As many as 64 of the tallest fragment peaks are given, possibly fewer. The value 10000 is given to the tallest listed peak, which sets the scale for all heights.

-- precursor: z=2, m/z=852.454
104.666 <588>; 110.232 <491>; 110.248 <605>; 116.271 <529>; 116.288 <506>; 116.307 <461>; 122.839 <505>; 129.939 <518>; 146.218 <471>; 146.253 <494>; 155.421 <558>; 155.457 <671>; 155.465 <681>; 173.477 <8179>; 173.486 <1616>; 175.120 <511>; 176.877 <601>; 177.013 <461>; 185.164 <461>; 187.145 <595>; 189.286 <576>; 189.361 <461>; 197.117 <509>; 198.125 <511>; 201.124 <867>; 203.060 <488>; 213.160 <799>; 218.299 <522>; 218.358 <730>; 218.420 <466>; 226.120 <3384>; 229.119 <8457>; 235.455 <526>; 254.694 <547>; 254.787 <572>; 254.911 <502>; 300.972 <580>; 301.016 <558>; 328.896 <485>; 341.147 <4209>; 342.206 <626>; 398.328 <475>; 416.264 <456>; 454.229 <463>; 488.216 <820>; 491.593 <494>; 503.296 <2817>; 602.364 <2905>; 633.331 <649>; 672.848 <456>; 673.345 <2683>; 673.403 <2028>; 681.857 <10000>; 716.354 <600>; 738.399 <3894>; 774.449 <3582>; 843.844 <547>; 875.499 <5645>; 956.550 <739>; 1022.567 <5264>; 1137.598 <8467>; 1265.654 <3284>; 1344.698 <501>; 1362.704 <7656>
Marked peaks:
175.120,y1 +R
416.264,y4 +GLA
503.296,y5 +S
602.364,y6 +V
673.403,y7 +A
774.449,y8 +T
875.499,y9 +T
1022.567,y10 +F
1137.598,y11 +D
1265.654,y12 +Q
633.331,y12^2+
1362.704,y13 +P
681.857,y13^2+
738.399,y14^2+ +L
229.119,b2 +VE
342.206,b3 +L
1344.698,y13-H2O
672.848,y13-H2O^2+
673.345,y13-NH3^2+
201.124,a2
198.125,internal PQ-CO
226.120,internal PQ
341.147,internal PQD
454.229,internal LPQD
488.216,internal PQDF
Candidate sequences:
- VELPQDFTTAVSGLAR | secure, 99%
Modified residues: none
Formula: C75H122N20O25
Calculated monoisotopic mass: 1702.8890 Da
Intensity explained: 73%
Backbone bonds with an ion: 12 of 15
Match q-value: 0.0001
Species: Nitratidesulfovibrio vulgaris
Order taken from the database: V1-E2, G13-A15

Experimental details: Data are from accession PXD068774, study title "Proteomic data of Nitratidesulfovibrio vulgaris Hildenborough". The sample was prepared from Nitratidesulfovibrio vulgaris str. Hildenborough. Experimental condition: strain: Hildenborough DSM 644; material: whole cell pellet; treatment: no sulfamethoxazole; dose: 0 µM; medium: hydrogen, acetate, sulfate; time: day 31, late stationary phase; extract: tryptic digest of crude extract. Digestion of the proteins employed trypsin. The peptide ions were fragmented by HCD; the mass spectrometer was Orbitrap Fusion.